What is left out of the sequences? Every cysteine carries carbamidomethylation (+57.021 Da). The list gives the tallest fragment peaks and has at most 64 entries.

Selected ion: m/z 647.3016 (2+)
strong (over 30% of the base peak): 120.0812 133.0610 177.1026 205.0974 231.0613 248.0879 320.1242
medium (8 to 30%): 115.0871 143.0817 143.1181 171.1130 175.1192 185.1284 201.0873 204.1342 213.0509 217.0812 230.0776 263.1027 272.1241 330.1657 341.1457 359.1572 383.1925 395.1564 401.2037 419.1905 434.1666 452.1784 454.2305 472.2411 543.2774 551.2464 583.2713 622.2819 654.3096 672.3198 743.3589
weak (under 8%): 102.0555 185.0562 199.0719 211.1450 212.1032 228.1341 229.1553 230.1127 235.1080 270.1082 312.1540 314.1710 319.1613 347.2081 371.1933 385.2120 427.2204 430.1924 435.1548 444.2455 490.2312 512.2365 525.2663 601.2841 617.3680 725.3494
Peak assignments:
- y1, 133.0610
- y2, 248.0879
- y3, 395.1564
- y4, 452.1784
- y5, 551.2464
- y6, 622.2819
- b2, 143.0817
- b3, 230.1127
- b4, 359.1572
- b5, 472.2411
- b6, 543.2774
- b7, 672.3198
- b8, 743.3589
- y2-H2O, 230.0776
- y2-NH3, 231.0613
- y4-H2O, 434.1666
- y4-NH3, 435.1548
- b3-H2O, 212.1032
- b4-H2O, 341.1457
- b5-H2O, 454.2305
- b6-H2O, 525.2663
- b7-H2O, 654.3096
- b8-H2O, 725.3494
- a2, 115.0871
- a5, 444.2455
- internal AV-CO, 143.1181
- internal AV, 171.1130
- internal GF-CO, 177.1026
- internal LA, 185.1284
- internal SE-H2O, 199.0719
- internal AE, 201.0873
- internal GF, 205.0974
- internal SE, 217.0812
- internal AVG, 228.1341
- internal FD-CO, 235.1080
- internal FD, 263.1027
- internal AEA, 272.1241
- internal SEL-H2O, 312.1540
- internal ELA, 314.1710
- internal GFD, 320.1242
- internal SEL, 330.1657
- internal AEAV, 371.1933
- internal ASEL, 401.2037
- internal VGFD, 419.1905
- Imm-E, 102.0555
- Imm-F, 120.0812
Potential peptides:
- AASELAEAVGFDN | 0.99
Elemental formula: C55H84N14O22
Backbone bonds with an ion: 11 of 12
Protein match: Extracellular solute-binding protein, family 1 (Pden_4447, A1BAG7)
Species: Paracoccus denitrificans

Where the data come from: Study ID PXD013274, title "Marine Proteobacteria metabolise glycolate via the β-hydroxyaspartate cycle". organism=Paracoccus denitrificans PD1222. Experimental condition: strain: PD1222; material: cells; time: mid-exponential phase; extract: SDS lysate, tryptic peptides (SP3). Protease used: trypsin. Mass spectrometer: Q Exactive.